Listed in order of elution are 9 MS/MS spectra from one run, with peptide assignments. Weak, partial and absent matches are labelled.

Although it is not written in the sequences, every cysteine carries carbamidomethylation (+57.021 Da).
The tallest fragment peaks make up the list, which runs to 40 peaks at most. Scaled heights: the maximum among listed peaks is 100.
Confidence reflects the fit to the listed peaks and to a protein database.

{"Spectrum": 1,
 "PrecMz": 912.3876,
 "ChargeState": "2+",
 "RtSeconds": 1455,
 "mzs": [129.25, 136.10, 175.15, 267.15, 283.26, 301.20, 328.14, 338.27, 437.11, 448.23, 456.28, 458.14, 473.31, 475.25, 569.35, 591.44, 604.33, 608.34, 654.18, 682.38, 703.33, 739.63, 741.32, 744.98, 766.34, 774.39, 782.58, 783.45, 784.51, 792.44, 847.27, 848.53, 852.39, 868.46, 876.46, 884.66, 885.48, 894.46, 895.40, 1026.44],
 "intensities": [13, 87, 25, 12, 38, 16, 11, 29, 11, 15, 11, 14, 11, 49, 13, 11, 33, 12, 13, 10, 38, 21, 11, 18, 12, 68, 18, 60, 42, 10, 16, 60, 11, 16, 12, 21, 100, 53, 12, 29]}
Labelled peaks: y1 +R (175.15) | y2 +Y (338.27) | y3 +H (475.25) | y4 +E (604.33) | y5 +V (703.33) | y6 +A (774.39) | y8 +N(deam)H (1026.44) | y3-NH3 (458.14) | y7-NH3 (894.46) | a2 (283.26) | y7-NH3 iso1 (895.40)
Match: YFDGSGGNN(deam)HAVEHYR [fair, 75%]; YFDGSGGN(deam)NHAVEHYR [speculative, 10%]
The doubt is over which residue is modified.

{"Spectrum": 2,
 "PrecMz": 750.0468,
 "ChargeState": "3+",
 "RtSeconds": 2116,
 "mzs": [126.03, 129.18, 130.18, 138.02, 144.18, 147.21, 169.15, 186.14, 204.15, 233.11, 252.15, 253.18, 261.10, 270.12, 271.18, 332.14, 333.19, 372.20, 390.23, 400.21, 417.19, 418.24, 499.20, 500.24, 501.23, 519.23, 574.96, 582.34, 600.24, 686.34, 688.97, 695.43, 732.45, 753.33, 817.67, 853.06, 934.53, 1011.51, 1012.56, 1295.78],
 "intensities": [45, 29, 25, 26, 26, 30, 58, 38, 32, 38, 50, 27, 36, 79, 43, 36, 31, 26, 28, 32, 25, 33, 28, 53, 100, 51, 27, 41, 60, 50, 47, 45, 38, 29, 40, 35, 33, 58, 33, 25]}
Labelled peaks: y1 +K (147.21) | y7(2+) (372.20) | b9 (1011.51) | b10(2+) +H (574.96) | b12(2+) +LD (688.97) | b13(2+) +E (753.33) | b14(2+) +Q (817.67) | b15(2+) +A (853.06) | y1-H2O (129.18) | b9 iso1 (1012.56)
Match: AQENRPVTDHLDEQAVQGLK [good, 90%]

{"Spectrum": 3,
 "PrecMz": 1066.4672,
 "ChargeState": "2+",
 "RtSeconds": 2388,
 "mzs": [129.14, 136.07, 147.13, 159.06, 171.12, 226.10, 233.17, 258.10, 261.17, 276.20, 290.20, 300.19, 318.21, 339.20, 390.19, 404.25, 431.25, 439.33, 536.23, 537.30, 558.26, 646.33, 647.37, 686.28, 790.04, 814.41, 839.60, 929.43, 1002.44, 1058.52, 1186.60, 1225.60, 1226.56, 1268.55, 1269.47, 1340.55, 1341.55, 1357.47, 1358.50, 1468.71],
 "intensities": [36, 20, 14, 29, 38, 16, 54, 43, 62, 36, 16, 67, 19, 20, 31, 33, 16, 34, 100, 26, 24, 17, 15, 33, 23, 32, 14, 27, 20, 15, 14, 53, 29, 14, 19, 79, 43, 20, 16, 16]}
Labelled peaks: y1 +K (147.13) | y2 +E (276.20) | y3 +Y (439.33) | y4 +P (536.23) | y9(2+) (558.26) | y10 +A (1186.60) | b2 +LG (171.12) | b3 +E (300.19) | b4 +M (431.25) | b12 (1340.55) | b13 +K (1468.71) | y1-H2O (129.14) | y5-H2O (646.33) | b14-H2O(2+) (790.04) | y7 or b8-NH3 (929.43) | imm. Y (136.07) | imm. W (159.06) | y4 iso1 (537.30) | b12 iso1 (1341.55)
Match: LGEMWNNTAADDKQPYEK with a sodium ion in place of a proton (+21.982 Da) (unlocalised) [good, 90%]

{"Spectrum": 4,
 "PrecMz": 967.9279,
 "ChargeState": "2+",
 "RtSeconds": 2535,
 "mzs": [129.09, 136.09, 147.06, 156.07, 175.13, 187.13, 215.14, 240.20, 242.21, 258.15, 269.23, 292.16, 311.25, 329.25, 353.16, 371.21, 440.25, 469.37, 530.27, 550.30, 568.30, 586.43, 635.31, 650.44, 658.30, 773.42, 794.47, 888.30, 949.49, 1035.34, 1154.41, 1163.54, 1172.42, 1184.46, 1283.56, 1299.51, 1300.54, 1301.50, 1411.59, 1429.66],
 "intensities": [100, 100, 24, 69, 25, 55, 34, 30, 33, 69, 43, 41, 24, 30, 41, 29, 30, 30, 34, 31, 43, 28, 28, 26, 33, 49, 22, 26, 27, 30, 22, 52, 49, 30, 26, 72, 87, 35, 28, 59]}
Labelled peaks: y1 +K (147.06) | y6 (773.42) | y7 +D (888.30) | y9 +FQ (1163.54) | y10 +H (1300.54) | y11 +E (1429.66) | b2 +DV (215.14) | b5 +YKE (635.31) | b10 (1299.51) | b10(2+) (650.44) | y1-H2O (129.09) | y2-H2O (258.15) | y10-NH3 (1283.56) | y11-H2O (1411.59) | a2 (187.13) | imm. Y (136.09) | y10 iso1 (1301.50)
Match: DVYKEHFQDDVFNEK, carrying a sodium ion in place of a proton (+21.982 Da) at an undetermined site [good, 90%]

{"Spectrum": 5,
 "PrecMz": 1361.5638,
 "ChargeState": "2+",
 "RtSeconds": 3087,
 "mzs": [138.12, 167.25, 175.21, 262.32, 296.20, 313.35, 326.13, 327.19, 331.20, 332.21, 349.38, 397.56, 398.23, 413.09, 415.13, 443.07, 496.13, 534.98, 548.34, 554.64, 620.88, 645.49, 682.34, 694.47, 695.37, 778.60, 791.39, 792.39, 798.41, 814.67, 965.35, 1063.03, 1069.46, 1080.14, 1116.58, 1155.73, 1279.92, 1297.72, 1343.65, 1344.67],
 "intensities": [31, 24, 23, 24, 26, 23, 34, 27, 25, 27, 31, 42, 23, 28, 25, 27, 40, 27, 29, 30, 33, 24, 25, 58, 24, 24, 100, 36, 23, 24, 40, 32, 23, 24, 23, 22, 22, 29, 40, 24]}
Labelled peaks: y2 +DK (262.32) | y3 +S (349.38) | y4 +F (496.13) | y6 +PT (694.47) | y7 +P (791.39) | b3 +CDH (413.09) | b18(2+) (1063.03) | y3-H2O (331.20) | y3-NH3 (332.21) | y13-H2O(2+) (798.41) | y7 iso1 (792.39)
Match: CDHPAGGIHYEMCIECPPTFSDK as its M+1 isotope [good, 85%]

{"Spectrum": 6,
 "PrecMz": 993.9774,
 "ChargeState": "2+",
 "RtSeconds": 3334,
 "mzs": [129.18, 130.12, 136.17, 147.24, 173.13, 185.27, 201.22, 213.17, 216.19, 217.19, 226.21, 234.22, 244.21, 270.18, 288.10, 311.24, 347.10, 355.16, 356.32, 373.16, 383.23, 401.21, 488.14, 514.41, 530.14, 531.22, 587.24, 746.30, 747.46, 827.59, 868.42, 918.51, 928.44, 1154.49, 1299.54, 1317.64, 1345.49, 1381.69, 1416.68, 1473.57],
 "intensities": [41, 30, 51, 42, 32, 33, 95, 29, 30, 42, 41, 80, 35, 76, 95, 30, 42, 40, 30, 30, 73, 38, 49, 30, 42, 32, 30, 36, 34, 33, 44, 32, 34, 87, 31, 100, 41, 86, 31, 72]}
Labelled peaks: y1 +K (147.24) | y2 +S (234.22) | y3 +I (347.10) | y8 (928.44) | y10 +PE (1154.49) | y11 +Y (1317.64) | y12 +V (1416.68) | y13 +G (1473.57) | b2 +AE (201.22) | b3 +S (288.10) | b4 +L (401.21) | b5 +I (514.41) | b13 (1381.69) | y1-H2O (129.18) | b3-H2O (270.18) | b4-H2O (383.23) | a2 (173.13) | imm. Y (136.17)
Match: AESLIGVYPEQGDCVISK with a sodium ion in place of a proton (+21.982 Da) (unlocalised) [good, 90%]

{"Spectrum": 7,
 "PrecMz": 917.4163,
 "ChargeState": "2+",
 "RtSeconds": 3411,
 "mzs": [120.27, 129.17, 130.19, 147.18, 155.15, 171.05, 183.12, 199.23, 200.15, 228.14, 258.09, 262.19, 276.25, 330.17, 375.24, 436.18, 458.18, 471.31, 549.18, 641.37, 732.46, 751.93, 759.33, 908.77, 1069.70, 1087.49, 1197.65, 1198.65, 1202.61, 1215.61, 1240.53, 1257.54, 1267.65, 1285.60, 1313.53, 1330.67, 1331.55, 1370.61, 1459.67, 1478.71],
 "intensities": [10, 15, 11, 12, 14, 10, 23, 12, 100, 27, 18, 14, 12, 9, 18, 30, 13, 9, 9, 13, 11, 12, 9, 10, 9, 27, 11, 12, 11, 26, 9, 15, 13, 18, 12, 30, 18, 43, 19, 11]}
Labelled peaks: no ion series assigned
Match: unidentified

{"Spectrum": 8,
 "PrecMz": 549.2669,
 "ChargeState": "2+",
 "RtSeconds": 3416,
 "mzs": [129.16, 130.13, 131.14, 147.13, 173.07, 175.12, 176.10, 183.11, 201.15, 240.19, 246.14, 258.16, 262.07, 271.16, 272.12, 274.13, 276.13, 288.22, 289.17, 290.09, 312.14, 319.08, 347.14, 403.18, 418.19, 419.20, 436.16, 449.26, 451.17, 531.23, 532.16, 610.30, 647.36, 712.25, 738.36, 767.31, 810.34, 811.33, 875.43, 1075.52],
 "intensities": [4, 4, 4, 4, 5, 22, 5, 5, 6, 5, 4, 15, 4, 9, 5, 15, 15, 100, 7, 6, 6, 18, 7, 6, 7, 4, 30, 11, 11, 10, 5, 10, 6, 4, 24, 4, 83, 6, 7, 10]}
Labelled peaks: y1 +R (175.12) | y2 +I (288.22) | y3 +D (403.18) | y5 +ML (647.36) | y7(2+) +ID(na) (449.26) | b2 +AE (201.15) | b4 +ID(na) (451.17) | b7 +MLD (810.34) | y2-NH3 (271.16) | y6-NH3 (767.31) | b2-H2O (183.11) | a2 (173.07) | b7 iso1 (811.33)
Match: AEIDMLDIR, carrying a sodium ion in place of a proton (+21.982 Da) at an undetermined site [good, 90%]

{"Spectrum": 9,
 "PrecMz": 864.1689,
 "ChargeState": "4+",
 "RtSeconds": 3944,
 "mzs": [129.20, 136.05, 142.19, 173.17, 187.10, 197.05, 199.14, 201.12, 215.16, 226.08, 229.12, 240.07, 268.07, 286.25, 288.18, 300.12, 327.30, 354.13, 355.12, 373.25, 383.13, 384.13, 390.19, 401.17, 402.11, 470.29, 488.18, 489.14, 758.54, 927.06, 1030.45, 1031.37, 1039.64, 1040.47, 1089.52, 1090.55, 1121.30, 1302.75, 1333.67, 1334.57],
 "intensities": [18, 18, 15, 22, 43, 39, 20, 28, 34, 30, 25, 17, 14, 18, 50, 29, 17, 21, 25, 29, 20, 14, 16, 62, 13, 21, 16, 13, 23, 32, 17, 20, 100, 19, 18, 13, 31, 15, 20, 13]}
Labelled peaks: y3 +NEK (390.19) | y6 +RLV (758.54) | y9 +SED (1089.52) | y11 +ED (1333.67) | y15(2+) (927.06) | y17(2+) +PQ (1039.64) | y18(2+) +Y (1121.30) | b2 +IT (215.16) | b3 +A (286.25) | b4 +D (401.17) | b4(2+) (201.12) | y1-H2O (129.20) | a2 (187.10) | y3-NH3 or a4 (373.25) | imm. Y (136.05) | b4 iso1 (402.11) | y9 iso1 (1090.55) | y11 iso1 (1334.57)
Match: ITADLLSN(deam)GIDVYPQKEFDEDSEDRLVNEK [speculative, 35%]

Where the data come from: The sample under study is from Homo sapiens. Sample conditions: run type: fraction series; strain: HCCLM3; material: cultured cells; health: hepatocellular carcinoma; medium: DMEM with 10% fetal bovine serum; extract: whole-cell lysate tryptic peptides, high-pH reversed-phase fractionated; fraction: 3. Proteolysis: trypsin. The instrument was Q Exactive HF, and the fragmentation method was HCD. Fragment masses are of low resolution, good to about 0.5 m/z.